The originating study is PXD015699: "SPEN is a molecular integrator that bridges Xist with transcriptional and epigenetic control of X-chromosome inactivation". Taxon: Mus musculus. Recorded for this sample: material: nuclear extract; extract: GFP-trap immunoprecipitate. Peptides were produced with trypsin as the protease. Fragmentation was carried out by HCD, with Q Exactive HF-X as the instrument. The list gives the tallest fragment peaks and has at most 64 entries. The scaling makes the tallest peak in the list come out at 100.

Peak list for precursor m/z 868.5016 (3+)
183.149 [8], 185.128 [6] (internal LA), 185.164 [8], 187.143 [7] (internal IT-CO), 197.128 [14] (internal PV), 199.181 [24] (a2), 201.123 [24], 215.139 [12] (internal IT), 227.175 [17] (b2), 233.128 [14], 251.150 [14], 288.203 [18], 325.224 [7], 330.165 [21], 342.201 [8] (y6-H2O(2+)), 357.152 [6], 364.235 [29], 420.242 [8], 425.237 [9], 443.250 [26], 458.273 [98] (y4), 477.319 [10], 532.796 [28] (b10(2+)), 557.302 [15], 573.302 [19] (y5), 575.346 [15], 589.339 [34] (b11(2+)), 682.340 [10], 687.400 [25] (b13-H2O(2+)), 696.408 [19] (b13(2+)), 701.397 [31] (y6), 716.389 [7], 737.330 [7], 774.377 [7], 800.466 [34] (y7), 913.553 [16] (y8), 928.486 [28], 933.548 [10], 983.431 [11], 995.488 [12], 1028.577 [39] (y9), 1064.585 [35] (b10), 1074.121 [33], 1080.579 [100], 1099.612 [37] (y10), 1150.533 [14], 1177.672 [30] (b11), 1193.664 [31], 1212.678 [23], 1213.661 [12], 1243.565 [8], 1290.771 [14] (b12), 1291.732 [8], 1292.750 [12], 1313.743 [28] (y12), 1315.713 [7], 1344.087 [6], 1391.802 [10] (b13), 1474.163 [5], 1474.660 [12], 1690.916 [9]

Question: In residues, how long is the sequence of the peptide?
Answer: Residue count: 24.

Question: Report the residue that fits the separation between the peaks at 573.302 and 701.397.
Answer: The interval measures 128.095 and matches lysine (K), residue mass 128.095.

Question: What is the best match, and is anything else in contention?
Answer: ILENLRGGPNIITLADIVKDPVSR - 0.99